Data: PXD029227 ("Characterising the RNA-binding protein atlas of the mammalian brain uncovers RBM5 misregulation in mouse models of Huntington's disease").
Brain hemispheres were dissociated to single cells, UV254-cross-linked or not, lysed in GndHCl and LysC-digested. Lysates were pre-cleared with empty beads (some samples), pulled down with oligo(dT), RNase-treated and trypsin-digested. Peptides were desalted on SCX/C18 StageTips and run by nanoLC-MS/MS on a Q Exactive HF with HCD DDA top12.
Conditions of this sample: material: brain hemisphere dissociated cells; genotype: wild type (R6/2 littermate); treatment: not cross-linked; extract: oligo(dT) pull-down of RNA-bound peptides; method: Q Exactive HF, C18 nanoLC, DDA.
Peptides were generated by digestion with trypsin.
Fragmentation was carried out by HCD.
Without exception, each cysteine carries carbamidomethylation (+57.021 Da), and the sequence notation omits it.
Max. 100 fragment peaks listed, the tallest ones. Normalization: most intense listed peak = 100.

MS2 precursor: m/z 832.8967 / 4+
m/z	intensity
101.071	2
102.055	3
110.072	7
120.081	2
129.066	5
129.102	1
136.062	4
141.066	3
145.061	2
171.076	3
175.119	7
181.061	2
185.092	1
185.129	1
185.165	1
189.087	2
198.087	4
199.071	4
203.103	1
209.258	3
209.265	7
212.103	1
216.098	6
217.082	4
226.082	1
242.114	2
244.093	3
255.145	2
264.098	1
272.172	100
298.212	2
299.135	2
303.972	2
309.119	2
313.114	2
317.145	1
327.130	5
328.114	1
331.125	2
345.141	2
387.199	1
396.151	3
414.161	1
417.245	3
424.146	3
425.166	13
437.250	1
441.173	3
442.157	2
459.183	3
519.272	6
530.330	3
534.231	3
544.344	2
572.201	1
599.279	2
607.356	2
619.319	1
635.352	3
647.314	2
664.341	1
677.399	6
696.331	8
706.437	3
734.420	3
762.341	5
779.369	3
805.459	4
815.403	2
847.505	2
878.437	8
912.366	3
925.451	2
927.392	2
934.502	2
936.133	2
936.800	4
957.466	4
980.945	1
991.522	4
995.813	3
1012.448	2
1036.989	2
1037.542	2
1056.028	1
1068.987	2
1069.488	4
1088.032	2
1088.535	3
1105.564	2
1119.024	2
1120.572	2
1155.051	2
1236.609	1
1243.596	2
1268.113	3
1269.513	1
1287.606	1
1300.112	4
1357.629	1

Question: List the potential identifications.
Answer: AGSENPSISLHVIGLNGPTHDLEM[Oxidation]M[Oxidation]PPDDPR
How sure: 99%

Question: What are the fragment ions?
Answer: 101.071 (a2+), 102.055 (imm. E), 110.072 (imm. H), 129.066 (b2+), 145.061 (internal GS), 175.119 (y1+), 185.092 (internal PS), 189.087 (internal SE-CO), 198.087 (b3-H2O+), 199.071 (internal SE-H2O), 212.103 (internal NP), 216.098 (b3+), 217.082 (internal SE), 226.082 (internal EN-H2O), 244.093 (internal EN), 255.145 (y2-NH3+), 272.172 (y2+), 299.135 (internal NPS), 313.114 (internal SEN-H2O), 317.145 (a4+), 327.130 (b4-H2O+), 328.114 (internal PDD), 331.125 (internal SEN), 345.141 (b4+), 387.199 (y3+), 425.166 (internal PPDD), 437.250 (internal SLHV), 441.173 (b5-H2O+), 442.157 (b5-NH3+), 459.183 (b5+), 599.279 (y5+), 635.352 (internal PSISLH), 696.331 (y6+), 779.369 (y7-CH4SO+), 927.392 (y16++), 957.466 (y26+++), 1012.448 (y18++), 1036.989 (y19-CH4SO++), 1068.987 (y19++), 1069.488 (y19++ isotope), 1105.564 (b22++), 1243.596 (b24++)

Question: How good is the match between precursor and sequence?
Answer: By calculation the m/z is 832.8948, which means an error of +2.3 ppm.

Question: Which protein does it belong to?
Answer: A-type potassium channel modulatory protein DPP6 (Dpp6, Q9Z218), residues 286 to 316.

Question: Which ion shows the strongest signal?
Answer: The peak at m/z 272.172 is y2+: the last 2 residues (PR), charge 1+.

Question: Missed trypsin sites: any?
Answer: Zero.